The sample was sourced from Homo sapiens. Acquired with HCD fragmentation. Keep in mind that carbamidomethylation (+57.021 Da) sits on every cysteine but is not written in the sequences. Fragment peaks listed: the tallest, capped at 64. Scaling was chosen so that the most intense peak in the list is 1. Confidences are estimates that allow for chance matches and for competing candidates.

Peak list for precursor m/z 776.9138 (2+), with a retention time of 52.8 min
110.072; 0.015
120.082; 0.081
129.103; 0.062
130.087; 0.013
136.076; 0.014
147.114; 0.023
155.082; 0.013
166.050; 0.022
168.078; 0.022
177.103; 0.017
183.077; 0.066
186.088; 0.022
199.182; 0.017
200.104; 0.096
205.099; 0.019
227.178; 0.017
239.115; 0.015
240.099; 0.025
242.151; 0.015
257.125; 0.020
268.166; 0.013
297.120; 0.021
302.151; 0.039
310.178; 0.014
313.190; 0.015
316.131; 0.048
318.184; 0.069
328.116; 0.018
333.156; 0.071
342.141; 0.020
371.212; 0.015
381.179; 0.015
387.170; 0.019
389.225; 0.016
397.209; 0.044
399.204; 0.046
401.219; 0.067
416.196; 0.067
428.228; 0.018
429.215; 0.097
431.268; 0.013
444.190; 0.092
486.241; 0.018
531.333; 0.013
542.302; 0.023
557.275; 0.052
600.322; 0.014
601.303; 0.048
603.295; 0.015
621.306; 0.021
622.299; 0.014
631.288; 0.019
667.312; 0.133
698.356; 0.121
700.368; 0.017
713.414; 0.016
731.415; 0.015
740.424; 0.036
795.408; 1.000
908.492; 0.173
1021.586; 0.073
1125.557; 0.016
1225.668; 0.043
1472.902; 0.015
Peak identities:
- y1, 147.114
- y2, 310.178
- y3, 397.209
- y5, 601.303
- y6, 698.356
- y7, 795.408
- y8, 908.492
- y9, 1021.586
- y11, 1225.668
- b2, 200.104
- y1-H2O, 129.103
- y1-NH3, 130.087
- b2-NH3, 183.077
- internal-PG, 155.082
- internal-GF-CO, 177.103
- internal-QG, 186.088
- internal-LL-CO, 199.182
- internal-GF, 205.099
- internal-LL, 227.178
- internal-QQ, 257.125
- internal-PGF, 302.151
- internal-GFL, 318.184
- internal-QGF, 333.156
- internal-PPGF, 399.204
- internal-GFLL, 431.268
- internal-PPGFS, 486.241
- immonium F, 120.082
- immonium Y, 136.076
Peptide candidates: {"AQQGFLLPPGFSYK": "secure"}
Modified residues: none | Chemical formula: C75H109N17O19 | Monoisotopic mass: 1551.8086 Da | Precursor mass error: +2.9 ppm | Share of listed intensity explained: 68% | Backbone bonds with an ion: 10 of 13 | Protein: Transcription factor SOX-5 (SOX5, P35711) | Position in protein: 294-307 | Organism: Homo sapiens